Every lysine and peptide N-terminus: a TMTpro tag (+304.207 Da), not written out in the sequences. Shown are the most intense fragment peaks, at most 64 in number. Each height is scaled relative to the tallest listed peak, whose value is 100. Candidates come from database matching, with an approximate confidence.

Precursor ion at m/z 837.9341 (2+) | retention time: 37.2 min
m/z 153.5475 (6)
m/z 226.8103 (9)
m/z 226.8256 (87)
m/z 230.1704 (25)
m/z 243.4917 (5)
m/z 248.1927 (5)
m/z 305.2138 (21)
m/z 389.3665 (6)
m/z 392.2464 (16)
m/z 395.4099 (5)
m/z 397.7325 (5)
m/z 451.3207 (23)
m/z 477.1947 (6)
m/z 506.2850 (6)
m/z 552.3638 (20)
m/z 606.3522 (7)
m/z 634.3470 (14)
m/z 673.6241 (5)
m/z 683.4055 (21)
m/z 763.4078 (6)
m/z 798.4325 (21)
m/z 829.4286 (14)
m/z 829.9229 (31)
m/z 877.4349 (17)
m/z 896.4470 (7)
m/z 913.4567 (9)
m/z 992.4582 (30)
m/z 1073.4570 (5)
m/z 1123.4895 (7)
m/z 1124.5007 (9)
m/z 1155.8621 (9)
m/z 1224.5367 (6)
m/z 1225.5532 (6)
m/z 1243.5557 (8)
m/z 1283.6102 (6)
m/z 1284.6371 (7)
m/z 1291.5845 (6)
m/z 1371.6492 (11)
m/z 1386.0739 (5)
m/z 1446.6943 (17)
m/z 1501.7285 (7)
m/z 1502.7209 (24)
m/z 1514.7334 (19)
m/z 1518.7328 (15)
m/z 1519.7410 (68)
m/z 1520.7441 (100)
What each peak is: 305.2138 tag ion, 392.2464 b1, 451.3207 y1, 506.2850 b2, 552.3638 y2, 606.3522 a3, 634.3470 b3, 683.4055 y3, 798.4325 y4, 829.4286 prec-NH3(2+), 877.4349 b5, 896.4470 y5-NH3, 913.4567 y5, 992.4582 b6, 1123.4895 b7, 1124.5007 b7 M+1, 1224.5367 b8, 1283.6102 y8
Candidates:
#1 SNQQDDMTK: 0.99
Mods: only the fixed ones | Elemental formula: C56[13C]14H117N15[15N]4O25S | Mass error: -0.2 ppm | Bonds covered: 8 of 8 | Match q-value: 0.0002 | Observed mass: 1673.854 Da | Order not shown by the fragments: none

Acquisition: Cleavage enzyme: trypsin. Data acquired on Orbitrap Fusion Lumos.